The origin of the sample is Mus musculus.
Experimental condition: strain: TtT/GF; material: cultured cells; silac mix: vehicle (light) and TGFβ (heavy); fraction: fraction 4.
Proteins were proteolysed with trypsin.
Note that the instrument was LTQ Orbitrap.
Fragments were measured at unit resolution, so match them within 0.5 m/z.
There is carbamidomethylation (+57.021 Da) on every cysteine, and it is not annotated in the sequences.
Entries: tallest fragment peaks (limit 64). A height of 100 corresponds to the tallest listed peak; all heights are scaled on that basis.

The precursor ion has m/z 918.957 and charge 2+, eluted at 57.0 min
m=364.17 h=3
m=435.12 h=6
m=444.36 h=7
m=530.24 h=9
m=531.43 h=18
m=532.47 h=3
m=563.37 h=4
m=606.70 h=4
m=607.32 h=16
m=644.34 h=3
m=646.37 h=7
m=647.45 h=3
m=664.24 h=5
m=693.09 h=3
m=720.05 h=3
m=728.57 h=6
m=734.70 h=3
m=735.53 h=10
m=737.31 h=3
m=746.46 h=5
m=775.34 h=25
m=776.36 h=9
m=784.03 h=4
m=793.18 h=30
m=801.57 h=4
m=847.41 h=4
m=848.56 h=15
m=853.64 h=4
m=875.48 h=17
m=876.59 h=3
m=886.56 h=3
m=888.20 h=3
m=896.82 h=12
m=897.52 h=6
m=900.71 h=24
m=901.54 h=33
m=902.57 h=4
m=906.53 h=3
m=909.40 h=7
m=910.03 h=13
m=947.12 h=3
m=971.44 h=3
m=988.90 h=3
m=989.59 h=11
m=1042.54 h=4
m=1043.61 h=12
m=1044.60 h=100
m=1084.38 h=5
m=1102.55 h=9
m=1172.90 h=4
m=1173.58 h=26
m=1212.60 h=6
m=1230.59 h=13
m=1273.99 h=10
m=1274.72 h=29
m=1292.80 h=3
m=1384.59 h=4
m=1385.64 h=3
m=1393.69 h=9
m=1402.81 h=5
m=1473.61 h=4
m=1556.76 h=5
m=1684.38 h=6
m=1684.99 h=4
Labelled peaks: 1044.60 is y8, 793.18 is b7 or y13-H2O 2+, 1274.72 is y10, 1173.58 is y9, 775.34 is b7-H2O, 607.32 is y4, 848.56 is y6, 910.03 is p-H2O 2+, 1230.59 is b11, 989.59 is b9, 735.53 is y5, 1393.69 is b12, 1102.55 is b10, 646.37 is b6-H2O, 444.36 is y3, 435.12 is b4, 1212.60 is b11-H2O, 1402.81 is y11, 664.24 is b6, 1556.76 is b13, 563.37 is b5, 971.44 is b9-H2O, 737.31 is y12 2+, 647.45 is b6-H2O M+1, 364.17 is b3
Interpretation: AYEAQTEPVLQYYQK(+6.02) [0.99]
Modifications: a heavy SILAC label on K15
Calculated mass: 1835.9037 Da
Matched intensity: 58%
Backbone bonds with an ion: 10 of 14